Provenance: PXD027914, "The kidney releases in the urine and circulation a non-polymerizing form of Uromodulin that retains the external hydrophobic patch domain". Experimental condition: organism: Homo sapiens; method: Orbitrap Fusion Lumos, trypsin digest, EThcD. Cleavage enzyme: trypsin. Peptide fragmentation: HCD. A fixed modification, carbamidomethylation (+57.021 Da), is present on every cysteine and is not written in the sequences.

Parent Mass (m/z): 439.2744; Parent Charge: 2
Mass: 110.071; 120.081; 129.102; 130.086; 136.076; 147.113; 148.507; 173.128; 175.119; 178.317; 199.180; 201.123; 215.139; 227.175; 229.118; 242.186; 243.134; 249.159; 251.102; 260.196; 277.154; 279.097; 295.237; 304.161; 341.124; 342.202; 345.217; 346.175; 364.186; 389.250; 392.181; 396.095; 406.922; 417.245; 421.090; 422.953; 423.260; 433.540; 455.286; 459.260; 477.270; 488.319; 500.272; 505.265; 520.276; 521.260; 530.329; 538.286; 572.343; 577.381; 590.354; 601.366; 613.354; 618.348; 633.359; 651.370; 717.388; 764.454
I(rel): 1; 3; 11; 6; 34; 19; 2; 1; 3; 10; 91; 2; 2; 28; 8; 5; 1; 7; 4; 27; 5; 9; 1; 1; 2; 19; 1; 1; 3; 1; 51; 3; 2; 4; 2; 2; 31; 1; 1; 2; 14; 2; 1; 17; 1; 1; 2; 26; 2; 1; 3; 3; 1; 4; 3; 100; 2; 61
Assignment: ILLDYLK
P(correct): 0.99
Calculated monoisotopic mass: 876.5321 Da
Mass error: +2.5 ppm
Explained intensity: 88%
Backbone bonds with an ion: 6 of 6
Peak assignments:
m/z 129.10: y1-H2O+
m/z 130.09: y1-NH3+
m/z 136.08: Y immonium
m/z 147.11: y1+
m/z 199.18: a2+
m/z 201.12: internal LD-CO
m/z 227.18: b2+
m/z 229.12: internal LD
m/z 242.19: y2-H2O+
m/z 249.16: internal YL-CO
m/z 251.10: internal DY-CO
m/z 260.20: y2+
m/z 277.15: internal YL
m/z 279.10: internal DY
m/z 342.20: internal LLD
m/z 392.18: internal LDY
m/z 423.26: y3+
m/z 455.29: b4+
m/z 505.27: internal LLDY
m/z 520.28: y4-H2O+
m/z 521.26: y4-NH3+
m/z 538.29: y4+
m/z 590.35: a5+
m/z 618.35: b5+
m/z 633.36: y5-H2O+
m/z 651.37: y5+
m/z 764.45: y6+